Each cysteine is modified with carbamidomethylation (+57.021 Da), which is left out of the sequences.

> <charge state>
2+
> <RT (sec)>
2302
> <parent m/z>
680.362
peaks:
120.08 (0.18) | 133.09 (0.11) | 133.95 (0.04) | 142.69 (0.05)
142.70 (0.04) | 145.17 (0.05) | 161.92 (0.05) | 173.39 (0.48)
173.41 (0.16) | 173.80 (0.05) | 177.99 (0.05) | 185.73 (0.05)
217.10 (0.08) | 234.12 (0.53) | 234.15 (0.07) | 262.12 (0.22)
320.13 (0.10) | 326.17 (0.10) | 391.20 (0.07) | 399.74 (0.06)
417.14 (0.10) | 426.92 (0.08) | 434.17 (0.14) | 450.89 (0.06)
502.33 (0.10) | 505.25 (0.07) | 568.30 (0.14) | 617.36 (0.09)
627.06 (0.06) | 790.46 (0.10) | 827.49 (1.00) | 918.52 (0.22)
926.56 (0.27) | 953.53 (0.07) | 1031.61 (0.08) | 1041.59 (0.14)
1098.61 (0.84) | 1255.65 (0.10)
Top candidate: NFGDVPLN(deam)IELK, probability 98%
Chemical formula: C62H98N14O20
Bond coverage: 6 of 11
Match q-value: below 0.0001
Source protein: Inositol-3-phosphate synthase (ino1, A0A0D8FT57)
Position in protein: 282-293
Species: Ferrimicrobium acidiphilum
Residues whose order the peaks leave open: N1-F2, P6-L7, I9-K12
Labelled peaks: [(120.08, "Imm-F"), (234.12, "a2"), (262.12, "b2"), (320.13, "FGD internal"), (326.17, "PLN(deam) internal"), (417.14, "b4-NH3"), (434.17, "b4"), (502.33, "y4"), (568.30, "PLN(deam)IE internal"), (617.36, "y5"), (827.49, "y7"), (926.56, "y8"), (1041.59, "y9"), (1098.61, "y10")]

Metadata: Sample source (organism): Ferrimicrobium acidiphilum DSM 19497. Sample details: run type: fraction series; strain: DSM 19497; material: cells; fraction: basic reverse phase fraction 09. For digestion, trypsin was used. Setup: Orbitrap Fusion, HCD.